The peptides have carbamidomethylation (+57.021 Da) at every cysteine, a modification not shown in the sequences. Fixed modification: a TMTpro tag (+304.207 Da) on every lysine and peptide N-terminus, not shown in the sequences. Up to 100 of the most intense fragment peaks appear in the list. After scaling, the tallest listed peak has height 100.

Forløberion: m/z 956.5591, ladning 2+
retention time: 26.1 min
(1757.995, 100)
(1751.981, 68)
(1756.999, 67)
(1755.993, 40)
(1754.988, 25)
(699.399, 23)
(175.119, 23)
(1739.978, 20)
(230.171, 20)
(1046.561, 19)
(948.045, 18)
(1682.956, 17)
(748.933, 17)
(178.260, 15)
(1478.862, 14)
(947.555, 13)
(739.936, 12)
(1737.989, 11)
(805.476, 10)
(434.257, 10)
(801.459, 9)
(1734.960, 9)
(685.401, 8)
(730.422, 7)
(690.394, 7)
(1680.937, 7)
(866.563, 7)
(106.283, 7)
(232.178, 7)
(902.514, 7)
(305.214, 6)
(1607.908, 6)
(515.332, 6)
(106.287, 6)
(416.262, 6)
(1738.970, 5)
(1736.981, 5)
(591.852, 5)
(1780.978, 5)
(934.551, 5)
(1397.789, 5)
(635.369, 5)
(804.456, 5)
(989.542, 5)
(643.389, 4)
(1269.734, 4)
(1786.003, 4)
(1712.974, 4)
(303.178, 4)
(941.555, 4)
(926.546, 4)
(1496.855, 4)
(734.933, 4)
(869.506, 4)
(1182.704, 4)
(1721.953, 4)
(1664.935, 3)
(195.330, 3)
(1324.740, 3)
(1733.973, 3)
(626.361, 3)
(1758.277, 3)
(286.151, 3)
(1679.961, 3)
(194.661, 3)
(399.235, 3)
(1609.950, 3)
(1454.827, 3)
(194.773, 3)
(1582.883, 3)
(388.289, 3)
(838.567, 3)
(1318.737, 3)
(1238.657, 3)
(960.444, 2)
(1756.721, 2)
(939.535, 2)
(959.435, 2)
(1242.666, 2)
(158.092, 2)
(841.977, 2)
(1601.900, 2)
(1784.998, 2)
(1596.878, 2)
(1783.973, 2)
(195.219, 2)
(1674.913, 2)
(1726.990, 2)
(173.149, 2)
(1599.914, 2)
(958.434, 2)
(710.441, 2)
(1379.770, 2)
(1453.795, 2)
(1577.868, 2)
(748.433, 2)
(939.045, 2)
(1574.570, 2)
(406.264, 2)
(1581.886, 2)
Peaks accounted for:
m/z 175.12: y(1)+
m/z 303.18: y(2)+
m/z 416.26: y(3)+
m/z 515.33: y(4)+
m/z 643.39: y(5)+
m/z 730.42: y(6)+
m/z 801.46: y(7)+
m/z 902.51: y(8)+
m/z 989.54: y(9)+
m/z 1046.56: y(10)+
m/z 1478.86: y(11)+
m/z 739.94: y(11)++
m/z 434.26: b(1)+
m/z 866.56: b(2)+
m/z 1182.70: b(6)+
m/z 591.85: b(6)++
m/z 1269.73: b(7)+
m/z 635.37: b(7)++
m/z 1397.79: b(8)+
m/z 699.40: b(8)++
m/z 1496.86: b(9)+
m/z 748.93: b(9)++
m/z 1609.95: b(10)+
m/z 805.48: b(10)++
m/z 1737.99: b(11)+
m/z 869.51: b(11)++
m/z 158.09: y(1)-NH3+
m/z 286.15: y(2)-NH3+
m/z 399.24: y(3)-NH3+
m/z 626.36: y(5)-NH3+
m/z 1379.77: b(8)-H2O+
m/z 690.39: b(8)-H2O++
m/z 406.26: a(1)+
m/z 838.57: a(2)+
m/z 947.56: prec-H2O++
m/z 948.05: prec-NH3++
m/z 305.21: whole tag
Proposed sequence: EKGSTASQVLQR, very high
Mods: only the fixed ones
Molecular formula: C69[13C]14H144N20[15N]4O26
Calculated mass: 1911.1035 Da
Precursor error: +0.1 ppm
Explained intensity: 34%
Bond coverage: 11 of 11
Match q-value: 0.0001
Protein's organism: Mus musculus
Observed mass: 1911.104 Da
Order not shown by the fragments: none

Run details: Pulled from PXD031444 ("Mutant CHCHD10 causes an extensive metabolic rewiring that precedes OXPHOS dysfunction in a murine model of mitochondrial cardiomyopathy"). Sample organism: Mus musculus. The proteins had been digested by trypsin. Fragment spectra were generated by HCD and measured on Orbitrap Fusion Lumos.